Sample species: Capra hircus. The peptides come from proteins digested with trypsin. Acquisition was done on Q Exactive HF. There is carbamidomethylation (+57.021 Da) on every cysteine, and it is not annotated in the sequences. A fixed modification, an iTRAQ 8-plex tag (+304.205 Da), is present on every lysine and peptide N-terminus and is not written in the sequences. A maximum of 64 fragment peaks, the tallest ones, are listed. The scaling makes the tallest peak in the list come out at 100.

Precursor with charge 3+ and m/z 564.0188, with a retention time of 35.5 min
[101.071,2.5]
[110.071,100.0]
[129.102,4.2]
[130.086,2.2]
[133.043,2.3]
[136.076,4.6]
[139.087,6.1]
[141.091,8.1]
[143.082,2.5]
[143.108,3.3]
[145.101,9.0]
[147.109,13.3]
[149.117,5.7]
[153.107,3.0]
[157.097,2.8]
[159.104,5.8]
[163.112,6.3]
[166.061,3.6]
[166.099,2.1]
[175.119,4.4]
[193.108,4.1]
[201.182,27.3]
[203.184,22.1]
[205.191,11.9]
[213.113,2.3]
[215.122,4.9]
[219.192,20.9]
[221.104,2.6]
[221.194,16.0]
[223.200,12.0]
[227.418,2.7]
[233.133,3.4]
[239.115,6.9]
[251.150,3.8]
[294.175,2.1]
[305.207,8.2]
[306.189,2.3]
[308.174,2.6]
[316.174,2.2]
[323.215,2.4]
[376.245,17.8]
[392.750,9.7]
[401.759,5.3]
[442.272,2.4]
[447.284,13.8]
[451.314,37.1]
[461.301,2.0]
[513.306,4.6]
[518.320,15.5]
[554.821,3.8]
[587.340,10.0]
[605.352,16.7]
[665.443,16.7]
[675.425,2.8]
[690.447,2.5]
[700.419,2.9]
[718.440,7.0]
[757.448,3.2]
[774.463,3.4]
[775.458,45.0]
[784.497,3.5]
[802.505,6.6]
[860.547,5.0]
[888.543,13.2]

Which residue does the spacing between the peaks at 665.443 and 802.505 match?
The observed gap, 137.062, agrees with the residue mass of histidine (H), 137.059.

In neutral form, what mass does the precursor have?
The expression (m/z − 1.00728) × 3 evaluates to 1689.035 Da.

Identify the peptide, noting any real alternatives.
AAASLGIHTIK
Est. probability: 99%
Also possible: nothing close

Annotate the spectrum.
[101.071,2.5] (n/a)
[110.071,100.0] (immonium H)
[129.102,4.2] (n/a)
[130.086,2.2] (n/a)
[133.043,2.3] (n/a)
[136.076,4.6] (n/a)
[139.087,6.1] (n/a)
[141.091,8.1] (n/a)
[143.082,2.5] (int AA)
[143.108,3.3] (n/a)
[145.101,9.0] (n/a)
[147.109,13.3] (n/a)
[149.117,5.7] (n/a)
[153.107,3.0] (n/a)
[157.097,2.8] (n/a)
[159.104,5.8] (n/a)
[163.112,6.3] (n/a)
[166.061,3.6] (n/a)
[166.099,2.1] (n/a)
[175.119,4.4] (n/a)
[193.108,4.1] (n/a)
[201.182,27.3] (n/a)
[203.184,22.1] (n/a)
[205.191,11.9] (n/a)
[213.113,2.3] (n/a)
[215.122,4.9] (n/a)
[219.192,20.9] (n/a)
[221.104,2.6] (int HT-H2O)
[221.194,16.0] (n/a)
[223.200,12.0] (n/a)
[227.418,2.7] (n/a)
[233.133,3.4] (n/a)
[239.115,6.9] (int HT)
[251.150,3.8] (int IH)
[294.175,2.1] (n/a)
[305.207,8.2] (n/a)
[306.189,2.3] (n/a)
[308.174,2.6] (n/a)
[316.174,2.2] (n/a)
[323.215,2.4] (n/a)
[376.245,17.8] (b1)
[392.750,9.7] (y4-H2O^2)
[401.759,5.3] (y4^2)
[442.272,2.4] (n/a)
[447.284,13.8] (b2)
[451.314,37.1] (y1)
[461.301,2.0] (n/a)
[513.306,4.6] (b8^2)
[518.320,15.5] (b3)
[554.821,3.8] (b9-H2O^2)
[587.340,10.0] (b4-H2O)
[605.352,16.7] (b4)
[665.443,16.7] (y3)
[675.425,2.8] (n/a)
[690.447,2.5] (n/a)
[700.419,2.9] (b5-H2O)
[718.440,7.0] (b5)
[757.448,3.2] (b6-H2O)
[774.463,3.4] (n/a)
[775.458,45.0] (b6)
[784.497,3.5] (y4-H2O)
[802.505,6.6] (y4)
[860.547,5.0] (a7)
[888.543,13.2] (b7)

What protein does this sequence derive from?
Acyl-CoA dehydrogenase family member 10 (LOC102181144, A0A452FCA8), residues 220 to 230 (not unique: other genes encoding it, 7).

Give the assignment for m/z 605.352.
m/z 605.352 is labelled b4, which refers to the first 4 residues (AAAS), charge 1+.

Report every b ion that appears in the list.
b1, b2, b3, b4, b5, b6, b7 and b8.

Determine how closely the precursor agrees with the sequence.
The m/z calculates to 564.0206, so the error is -3.1 ppm.